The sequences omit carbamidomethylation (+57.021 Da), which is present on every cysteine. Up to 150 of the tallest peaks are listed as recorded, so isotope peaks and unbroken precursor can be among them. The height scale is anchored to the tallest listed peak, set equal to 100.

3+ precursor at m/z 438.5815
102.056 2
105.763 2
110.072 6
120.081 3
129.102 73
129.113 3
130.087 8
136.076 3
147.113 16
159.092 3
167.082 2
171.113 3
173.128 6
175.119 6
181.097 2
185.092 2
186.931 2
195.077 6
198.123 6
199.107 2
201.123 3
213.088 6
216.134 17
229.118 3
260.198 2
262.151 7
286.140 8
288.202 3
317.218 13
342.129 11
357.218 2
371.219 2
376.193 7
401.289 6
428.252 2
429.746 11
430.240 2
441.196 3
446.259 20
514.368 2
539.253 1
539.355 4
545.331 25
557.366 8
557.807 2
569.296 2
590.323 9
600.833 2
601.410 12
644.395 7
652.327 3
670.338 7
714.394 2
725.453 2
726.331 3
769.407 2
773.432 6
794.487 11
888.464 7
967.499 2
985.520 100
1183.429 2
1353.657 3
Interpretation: ISKPDEVVEGLK
Reliability: near certain
Molecular formula: C58H100N14O20; Share of listed intensity explained: 74%; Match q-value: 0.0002; Protein: Acetolactate synthase (SMACR_01814, A0A8S9A3I5); Residues: 620-631; Species: Sordaria macrospora; Neutral mass: 1312.723 Da
Identified fragments:
102.056	immonium E
129.102	y1-H2O
130.087	y1-NH3
147.113	y1
171.113	int(GL)
173.128	a2
185.092	int(PD-CO)
198.123	int(SK-H2O)
201.123	b2
213.088	int(PD)
216.134	int(SK)
229.118	int(EV)
260.198	y2
262.151	b5-H2O^2+
286.140	int(VEG)
317.218	y3
342.129	int(PDE)
428.252	y4-H2O
441.196	int(PDEV)
446.259	y4
545.331	y5
600.833	y11^2+
644.395	y6
652.327	b6-H2O
670.338	b6
769.407	b7
773.432	y7
888.464	y8
967.499	y9-H2O
985.520	y9

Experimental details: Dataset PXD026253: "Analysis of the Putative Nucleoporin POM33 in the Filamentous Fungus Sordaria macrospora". Sample from Sordaria macrospora. Conditions of this sample: material: mycelium; medium: biomalt maize medium (BMM), liquid; time: 3 days growth; extract: anti-TagRFP-T pulldown, in-gel tryptic digest. Protease used: trypsin. Instrument: Q Exactive HF. Multiply charged fragments may be listed at their singly charged m/z, since the data were charge-deconvoluted.